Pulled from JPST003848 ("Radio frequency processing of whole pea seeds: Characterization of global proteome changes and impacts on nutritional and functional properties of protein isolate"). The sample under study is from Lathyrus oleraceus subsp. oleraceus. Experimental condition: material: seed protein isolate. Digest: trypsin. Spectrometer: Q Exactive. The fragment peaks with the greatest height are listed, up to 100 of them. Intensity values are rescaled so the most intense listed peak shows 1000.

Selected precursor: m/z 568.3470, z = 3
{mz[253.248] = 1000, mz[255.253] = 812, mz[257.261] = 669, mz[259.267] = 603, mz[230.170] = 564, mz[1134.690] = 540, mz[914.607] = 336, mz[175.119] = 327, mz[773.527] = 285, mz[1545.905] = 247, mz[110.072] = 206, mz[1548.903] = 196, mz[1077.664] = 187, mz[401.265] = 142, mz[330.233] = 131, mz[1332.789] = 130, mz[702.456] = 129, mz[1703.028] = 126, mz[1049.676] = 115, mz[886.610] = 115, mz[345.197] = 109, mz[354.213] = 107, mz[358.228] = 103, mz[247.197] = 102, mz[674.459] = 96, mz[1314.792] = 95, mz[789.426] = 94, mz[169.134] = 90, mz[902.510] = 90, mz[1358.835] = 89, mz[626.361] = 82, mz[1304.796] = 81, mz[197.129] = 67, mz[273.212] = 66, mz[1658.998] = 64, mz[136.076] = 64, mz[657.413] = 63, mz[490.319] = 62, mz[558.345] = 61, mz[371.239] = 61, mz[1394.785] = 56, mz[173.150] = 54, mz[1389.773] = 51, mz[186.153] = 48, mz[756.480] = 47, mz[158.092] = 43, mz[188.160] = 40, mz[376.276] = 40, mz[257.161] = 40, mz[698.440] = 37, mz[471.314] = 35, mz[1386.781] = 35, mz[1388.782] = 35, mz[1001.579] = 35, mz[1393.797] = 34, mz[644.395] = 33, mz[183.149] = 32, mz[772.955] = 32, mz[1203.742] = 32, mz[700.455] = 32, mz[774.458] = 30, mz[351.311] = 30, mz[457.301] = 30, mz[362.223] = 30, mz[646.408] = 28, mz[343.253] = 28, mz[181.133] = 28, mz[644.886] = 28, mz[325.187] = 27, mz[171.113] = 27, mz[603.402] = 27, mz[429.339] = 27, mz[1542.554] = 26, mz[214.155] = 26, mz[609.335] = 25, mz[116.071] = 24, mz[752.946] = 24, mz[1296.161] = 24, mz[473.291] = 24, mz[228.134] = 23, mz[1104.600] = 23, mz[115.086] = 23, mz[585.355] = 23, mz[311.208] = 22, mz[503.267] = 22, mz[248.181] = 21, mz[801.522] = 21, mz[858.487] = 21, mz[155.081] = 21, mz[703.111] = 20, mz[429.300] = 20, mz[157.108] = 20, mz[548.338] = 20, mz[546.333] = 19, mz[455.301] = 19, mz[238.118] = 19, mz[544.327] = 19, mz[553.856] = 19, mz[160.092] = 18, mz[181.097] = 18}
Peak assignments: 230.170 tag ion, 1134.690 b6, 914.607 b4, 175.119 y1, 773.527 a3, 1077.664 b5, 401.265 b3^2, 1332.789 b8, 702.456 b2, 1703.028 parent, 1049.676 a5, 886.610 a4, 345.197 b1, 354.213 y3-17, 674.459 a2, 1314.792 b8-18, 789.426 y7, 902.510 y8, 1358.835 y10, 626.361 y6, 1304.796 a8, 136.076 imm. Y, 371.239 y3, 158.092 y1-17, 257.161 y2-17, 1001.579 y9, 609.335 y6-17, 228.134 y4-17^2, 801.522 b3, 157.108 y1-18
Peptide call: (tmt)-DK(tmt)VLYGPTPVR (secure, 99%)
PTMs: a TMT 6/10/11-plex tag on the N-terminus and a TMT 6/10/11-plex tag on K2 | Chemical formula: C73[13C]8H133N17[15N]2O20 | Theoretical neutral mass: 1702.0183 Da | Mass error: +0.5 ppm | Share of listed intensity explained: 41% | Observed mass: 1702.019 Da